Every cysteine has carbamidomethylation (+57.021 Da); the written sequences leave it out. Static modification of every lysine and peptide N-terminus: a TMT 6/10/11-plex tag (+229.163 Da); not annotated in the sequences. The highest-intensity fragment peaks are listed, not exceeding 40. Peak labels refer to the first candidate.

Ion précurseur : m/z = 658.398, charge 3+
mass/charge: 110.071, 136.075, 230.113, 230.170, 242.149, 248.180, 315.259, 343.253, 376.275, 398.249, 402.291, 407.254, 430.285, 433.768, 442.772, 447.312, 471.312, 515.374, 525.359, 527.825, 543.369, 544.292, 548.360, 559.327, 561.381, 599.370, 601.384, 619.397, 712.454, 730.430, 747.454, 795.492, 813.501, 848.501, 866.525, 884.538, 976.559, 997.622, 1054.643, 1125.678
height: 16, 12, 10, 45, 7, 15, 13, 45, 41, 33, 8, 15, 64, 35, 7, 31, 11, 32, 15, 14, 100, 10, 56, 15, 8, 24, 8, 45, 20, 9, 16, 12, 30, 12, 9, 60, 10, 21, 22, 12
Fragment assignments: 376.275 y1 +K | 447.312 y2 +A | 548.360 y3 +T | 619.397 y4 +A | 747.454 y5 +Q | 848.501 y6 +T | 976.559 y8 +GA | 343.253 b1 +I | 471.312 b2 +Q | 599.370 b3 +Q | 712.454 b4 +L | 813.501 b5 +T | 884.538 b6 +A | 997.622 b7 +L | 1054.643 b8 +G | 1125.678 b9 +A | 430.285 y2-NH3 | 601.384 y4-H2O | 730.430 y5-NH3 | 795.492 b5-H2O | 866.525 b6-H2O | 315.259 a1 | 230.113 int. TQ | 242.149 int. QL | 230.170 whole tag
Candidate sequences:
1. IQQLTALGATQATAK (prob. 0.99)
Modifications: only the fixed ones | Elemental formula: C81[13C]8H155N21[15N]2O26 | Share of listed intensity explained: 66% | Bond coverage: 14 of 14 | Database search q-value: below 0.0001 | Protein: Prefoldin subunit 5 (PFDN5, A0ABI7ZA29) | Species: Felis catus | Precursor neutral mass: 1972.172 Da | Stretches of unproven order: none

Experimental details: The specimen is from Felis catus. Sample details: material: kidney cortex. The sample was digested using trypsin. Instrument of acquisition: Orbitrap Fusion Lumos.